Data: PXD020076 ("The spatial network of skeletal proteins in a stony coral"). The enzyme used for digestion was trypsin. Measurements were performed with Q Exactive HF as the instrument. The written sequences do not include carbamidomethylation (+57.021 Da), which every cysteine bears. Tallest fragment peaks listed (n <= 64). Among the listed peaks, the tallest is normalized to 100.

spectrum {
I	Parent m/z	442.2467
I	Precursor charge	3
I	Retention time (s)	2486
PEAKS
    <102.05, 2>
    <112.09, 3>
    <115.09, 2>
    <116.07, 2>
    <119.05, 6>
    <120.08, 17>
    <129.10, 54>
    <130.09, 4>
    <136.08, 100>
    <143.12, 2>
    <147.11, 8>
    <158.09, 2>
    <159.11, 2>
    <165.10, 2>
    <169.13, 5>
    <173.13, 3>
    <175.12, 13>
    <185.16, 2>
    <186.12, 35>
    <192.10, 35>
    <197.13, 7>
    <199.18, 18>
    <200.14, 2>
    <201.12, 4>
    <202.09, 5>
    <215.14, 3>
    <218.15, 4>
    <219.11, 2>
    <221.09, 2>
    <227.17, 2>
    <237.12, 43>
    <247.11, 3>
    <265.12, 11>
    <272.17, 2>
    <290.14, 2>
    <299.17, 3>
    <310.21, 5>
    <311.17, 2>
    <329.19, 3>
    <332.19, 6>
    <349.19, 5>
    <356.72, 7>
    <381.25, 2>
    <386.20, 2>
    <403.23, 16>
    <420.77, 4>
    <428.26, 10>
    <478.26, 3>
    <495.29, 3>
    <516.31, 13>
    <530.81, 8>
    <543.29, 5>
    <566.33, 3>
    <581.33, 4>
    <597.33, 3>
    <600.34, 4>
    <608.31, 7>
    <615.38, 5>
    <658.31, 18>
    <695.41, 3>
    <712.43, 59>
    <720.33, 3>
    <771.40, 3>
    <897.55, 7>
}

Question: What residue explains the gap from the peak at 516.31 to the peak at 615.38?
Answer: The peaks are 99.07 apart, matching valine (V) with residue mass 99.07.

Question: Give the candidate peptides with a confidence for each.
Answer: YTYGKPVLANAK - high

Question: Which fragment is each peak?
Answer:
y(1)	147.11
y(2)	218.15
y(3)	332.19
y(4)	403.23
y(5)	516.31
y(6)	615.38
y(7)	712.43
y(7)^2+	356.72
y(8)^2+	420.77
y(9)	897.55
y(10)^2+	530.81
y(11)^2+	581.33
b(2)	265.12
y(1)-H2O	129.10
y(1)-NH3	130.09
y(2)-H2O	200.14
y(2)-NH3	201.12
y(4)-NH3	386.20
y(7)-NH3	695.41
b(2)-H2O	247.11
a(2)	237.12
int PV-CO	169.13
int GK	186.12
int PV	197.13
int YG	221.09
int LAN	299.17
int PVL	310.21
int YGK	349.19
int PVLA	381.25
int PVLAN	495.29
int PVLANA	566.33
Y immonium	136.08

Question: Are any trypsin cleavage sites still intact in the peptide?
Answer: It has none.

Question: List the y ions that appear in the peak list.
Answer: y1, y2, y3, y4, y5, y6, y7, y8, y9, y10 and y11.